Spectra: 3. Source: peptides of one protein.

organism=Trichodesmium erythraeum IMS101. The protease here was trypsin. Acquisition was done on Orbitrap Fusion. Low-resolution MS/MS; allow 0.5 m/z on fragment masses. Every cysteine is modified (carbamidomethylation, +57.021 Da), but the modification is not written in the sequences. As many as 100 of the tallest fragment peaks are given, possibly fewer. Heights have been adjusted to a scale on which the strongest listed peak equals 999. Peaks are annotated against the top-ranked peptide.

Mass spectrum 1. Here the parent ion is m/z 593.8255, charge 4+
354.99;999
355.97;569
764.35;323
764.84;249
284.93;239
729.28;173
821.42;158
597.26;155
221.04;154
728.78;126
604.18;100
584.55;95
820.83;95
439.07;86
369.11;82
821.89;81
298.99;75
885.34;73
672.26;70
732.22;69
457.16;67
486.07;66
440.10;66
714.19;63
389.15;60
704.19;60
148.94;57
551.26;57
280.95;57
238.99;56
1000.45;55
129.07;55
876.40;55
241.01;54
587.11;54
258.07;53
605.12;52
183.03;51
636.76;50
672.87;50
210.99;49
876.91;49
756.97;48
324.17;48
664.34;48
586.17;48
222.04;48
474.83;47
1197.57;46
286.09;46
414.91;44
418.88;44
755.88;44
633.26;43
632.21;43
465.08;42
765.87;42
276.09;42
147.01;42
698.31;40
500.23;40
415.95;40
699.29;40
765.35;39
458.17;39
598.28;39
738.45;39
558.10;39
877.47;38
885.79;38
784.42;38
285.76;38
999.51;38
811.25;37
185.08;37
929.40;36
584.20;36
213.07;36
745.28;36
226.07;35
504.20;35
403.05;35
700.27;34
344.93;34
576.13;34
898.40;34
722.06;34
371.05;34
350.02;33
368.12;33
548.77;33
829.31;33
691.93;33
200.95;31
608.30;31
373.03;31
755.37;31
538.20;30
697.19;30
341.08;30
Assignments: 764.35 [y13++]; 729.28 [y12++]; 821.42 [y14++]; 604.18 [b5]; 584.55 [y15-H2O+++]; 439.07 [b4-H2O]; 369.11 [b3-NH3]; 732.22 [b6]; 457.16 [b4]; 389.15 [y3]; 605.12 [b5 M+1]; 632.21 [y5]; 276.09 [y2]; 147.01 [y1]; 745.28 [y6]; 504.20 [y4]
Shortlist:
* QEQAFQLALAIREELKDLEK (prob. 0.99)

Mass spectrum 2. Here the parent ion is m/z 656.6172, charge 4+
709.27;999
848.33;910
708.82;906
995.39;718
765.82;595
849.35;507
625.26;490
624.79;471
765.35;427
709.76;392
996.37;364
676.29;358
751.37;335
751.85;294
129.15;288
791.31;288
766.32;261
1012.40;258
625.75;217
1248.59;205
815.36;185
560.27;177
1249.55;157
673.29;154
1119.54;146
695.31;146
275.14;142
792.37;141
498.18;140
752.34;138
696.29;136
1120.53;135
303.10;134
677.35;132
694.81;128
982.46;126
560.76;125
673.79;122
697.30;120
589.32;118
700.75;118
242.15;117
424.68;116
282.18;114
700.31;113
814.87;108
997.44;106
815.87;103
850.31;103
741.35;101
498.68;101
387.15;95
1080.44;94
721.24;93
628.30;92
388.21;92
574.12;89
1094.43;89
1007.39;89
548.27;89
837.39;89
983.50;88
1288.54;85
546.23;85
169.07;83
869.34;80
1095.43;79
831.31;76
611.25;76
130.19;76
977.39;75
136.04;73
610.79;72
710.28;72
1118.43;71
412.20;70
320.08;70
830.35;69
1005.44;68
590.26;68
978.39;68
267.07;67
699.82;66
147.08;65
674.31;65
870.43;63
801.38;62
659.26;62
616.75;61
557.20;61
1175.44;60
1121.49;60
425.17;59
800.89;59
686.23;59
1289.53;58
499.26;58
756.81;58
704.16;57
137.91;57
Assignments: 848.33 [y8]; 708.82 [b13++]; 995.39 [y9]; 765.82 [b14++]; 849.35 [y8 M+1]; 625.26 [b11++]; 996.37 [y9 M+1]; 676.29 [y6]; 791.31 [y7]; 1248.59 [b11]; 815.36 [b15++]; 560.27 [b10++]; 1249.55 [b11 M+1]; 673.29 [b12++]; 1119.54 [b10]; 275.14 [y2]; 792.37 [y7 M+1]; 498.18 [y9++]; 677.35 [y6 M+1]; 982.46 [b9]; 589.32 [y5]; 242.15 [b2]; 424.68 [y8++]; 741.35 [b7]; 628.30 [b6]; 388.21 [y3]; 1094.43 [y10]; 983.50 [b9 M+1]; 831.31 [y8-NH3]; 611.25 [b6-NH3]; 977.39 [y9-H2O]; 1118.43 [b21++]; 412.20 [b4]; 830.35 [y8-H2O]; 699.82 [b13-H2O++]; 147.08 [y1]; 659.26 [y6-NH3]; 499.26 [b5]
Shortlist:
* KLGISEIQLHEPALVFGDSSNLKK (prob. 0.99)

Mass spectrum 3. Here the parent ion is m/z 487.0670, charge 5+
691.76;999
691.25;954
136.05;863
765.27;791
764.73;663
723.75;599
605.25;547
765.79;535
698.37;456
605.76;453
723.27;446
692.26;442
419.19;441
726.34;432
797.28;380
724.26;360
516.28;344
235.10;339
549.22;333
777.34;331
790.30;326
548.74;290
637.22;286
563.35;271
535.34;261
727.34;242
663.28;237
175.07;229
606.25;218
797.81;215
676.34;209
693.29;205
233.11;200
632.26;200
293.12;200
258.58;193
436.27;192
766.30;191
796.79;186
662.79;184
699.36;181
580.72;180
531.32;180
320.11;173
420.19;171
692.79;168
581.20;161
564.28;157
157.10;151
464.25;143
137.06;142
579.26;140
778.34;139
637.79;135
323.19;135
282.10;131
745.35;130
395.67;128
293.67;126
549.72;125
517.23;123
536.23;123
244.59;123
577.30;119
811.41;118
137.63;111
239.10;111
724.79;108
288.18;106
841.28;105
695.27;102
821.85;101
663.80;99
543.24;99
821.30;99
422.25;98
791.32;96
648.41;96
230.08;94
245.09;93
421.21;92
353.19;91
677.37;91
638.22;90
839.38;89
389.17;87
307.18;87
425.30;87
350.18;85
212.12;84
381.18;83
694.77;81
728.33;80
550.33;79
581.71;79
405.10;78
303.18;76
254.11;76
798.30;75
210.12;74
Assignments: 136.05 [imm. Y]; 723.27 [y12++]; 419.19 [b3]; 726.34 [b6]; 797.28 [y13++]; 516.28 [b4]; 235.10 [a2]; 727.34 [b6 M+1]; 175.07 [y1]; 420.19 [b3 M+1]; 517.23 [b4 M+1]; 288.18 [y2]; 841.28 [y7]; 245.09 [b2-H2O]; 839.38 [b7]; 389.17 [y3]; 694.77 [y11++]; 210.12 [b3++]
Shortlist:
* YVRPPIIFGDIYRPHAM(ox)TIR (prob. 0.99)

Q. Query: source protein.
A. 5-methyltetrahydropteroyltriglutamate--homocysteine methyltransferase (metE, Q117R7).

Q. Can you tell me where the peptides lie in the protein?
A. KLGISEIQLHEPALVFGDSSNLKK (192-215), YVRPPIIFGDIYRPHAMTIR (507-526), QEQAFQLALAIREELKDLEK (562-581).

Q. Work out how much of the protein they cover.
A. Covered residues: 64/744 (9%).